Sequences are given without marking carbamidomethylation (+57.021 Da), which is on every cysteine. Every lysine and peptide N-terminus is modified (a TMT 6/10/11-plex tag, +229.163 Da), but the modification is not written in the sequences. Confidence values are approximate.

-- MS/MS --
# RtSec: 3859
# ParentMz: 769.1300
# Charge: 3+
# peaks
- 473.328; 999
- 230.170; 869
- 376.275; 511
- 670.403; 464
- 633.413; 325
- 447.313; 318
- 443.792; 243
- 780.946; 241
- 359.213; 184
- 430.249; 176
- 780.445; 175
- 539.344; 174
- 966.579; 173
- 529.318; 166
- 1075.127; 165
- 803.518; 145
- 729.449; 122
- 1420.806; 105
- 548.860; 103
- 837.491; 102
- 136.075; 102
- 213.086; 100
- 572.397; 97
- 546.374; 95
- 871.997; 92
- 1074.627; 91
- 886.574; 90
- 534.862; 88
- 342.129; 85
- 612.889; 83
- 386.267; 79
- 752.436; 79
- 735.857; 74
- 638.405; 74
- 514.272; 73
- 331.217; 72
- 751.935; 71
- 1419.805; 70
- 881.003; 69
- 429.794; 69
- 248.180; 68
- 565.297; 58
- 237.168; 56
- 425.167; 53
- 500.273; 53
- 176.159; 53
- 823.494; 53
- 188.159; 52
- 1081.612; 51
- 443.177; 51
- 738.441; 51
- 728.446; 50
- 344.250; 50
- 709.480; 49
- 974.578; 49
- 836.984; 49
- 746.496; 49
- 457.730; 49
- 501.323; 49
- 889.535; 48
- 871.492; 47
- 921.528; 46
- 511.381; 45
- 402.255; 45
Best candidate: EAVKPLQDYGISVAK
Certainty: 0.99
Modified residues: only the fixed ones
Molecular formula: C97[13C]12H180N21[15N]3O29
Mass error: +0.9 ppm
Intensity explained: 60%
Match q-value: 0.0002
From protein: Thioredoxin domain-containing protein 16 (Txndc16, Q7TN22)
Position in protein: 68-82
Taxon: Mus musculus
Observed mass: 2304.368 Da
Matched peaks: y1 376.275, y2 447.313, y4 633.413, y5 746.496, y6 803.518, y7 966.579, y8 1081.612, y11 1419.805, b1 359.213, b2 430.249, b3 529.318, b4 886.574, b4++ 443.792, b6++ 548.860, b7++ 612.889, b8++ 670.403, b9++ 751.935, b10++ 780.445, b11++ 836.984, b12-H2O++ 871.492, b12-NH3++ 871.997, b13-NH3++ 921.528, a1 331.217, a3 501.323, Imm-Y 136.075, tag ion 230.170, b9++ 13C 752.436, b10++ 13C 780.946, y11 13C 1420.806

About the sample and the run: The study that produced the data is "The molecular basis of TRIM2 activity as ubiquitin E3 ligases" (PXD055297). The study's record names Homo sapiens and Mus musculus. The sample: method: TMT isobaric labelling, high pH reversed-phase fractionation, nanoLC-MS/MS DDA; fraction: fraction 3. Proteins were digested with trypsin. Method used for fragmentation: HCD.